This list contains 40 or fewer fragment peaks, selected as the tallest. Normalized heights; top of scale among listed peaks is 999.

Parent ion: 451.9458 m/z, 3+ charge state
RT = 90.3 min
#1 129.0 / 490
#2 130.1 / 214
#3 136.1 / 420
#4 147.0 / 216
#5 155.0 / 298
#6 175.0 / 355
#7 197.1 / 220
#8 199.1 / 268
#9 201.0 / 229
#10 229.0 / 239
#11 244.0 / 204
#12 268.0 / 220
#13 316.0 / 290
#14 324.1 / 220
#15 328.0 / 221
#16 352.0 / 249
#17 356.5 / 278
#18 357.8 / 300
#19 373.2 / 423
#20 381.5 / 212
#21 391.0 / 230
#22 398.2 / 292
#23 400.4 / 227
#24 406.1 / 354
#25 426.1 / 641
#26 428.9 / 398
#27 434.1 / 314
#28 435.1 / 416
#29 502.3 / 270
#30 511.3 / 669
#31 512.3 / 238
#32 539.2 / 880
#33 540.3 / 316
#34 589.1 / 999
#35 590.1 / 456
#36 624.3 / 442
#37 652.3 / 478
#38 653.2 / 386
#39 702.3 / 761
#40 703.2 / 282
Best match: RTPAILISEVVR (confident, 99%)
Formula: C60H108N18O17 | Monoisotopic mass: 1352.8140 Da | Error: +1.2 ppm | Bond coverage: 7 of 11 | Source protein: Huntingtin (HTT, P42858) | Protein positions: 2691-2702 | Protein's organism: Homo sapiens | Order not shown by the fragments: R1-A4
Peak labels: a(1) at 129.0, y(1) at 175.0, y(6)++ at 352.0, y(3) at 373.2, b(4) at 426.1, y(4) at 502.3, b(5) at 539.2, b(5) isotope at 540.3, y(5) at 589.1, y(5) isotope at 590.1, b(6) at 652.3, y(6) at 702.3, y(6) isotope at 703.2

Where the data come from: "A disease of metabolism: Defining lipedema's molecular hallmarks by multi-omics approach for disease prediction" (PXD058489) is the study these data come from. Origin (species): Homo sapiens. Sample conditions: run type: fraction series; material: subcutaneous adipose tissue; fraction: gel slice 1. Proteins were digested with trypsin. The peptides were measured on Orbitrap Fusion Lumos. Fragment masses are of low resolution, good to about 0.5 m/z.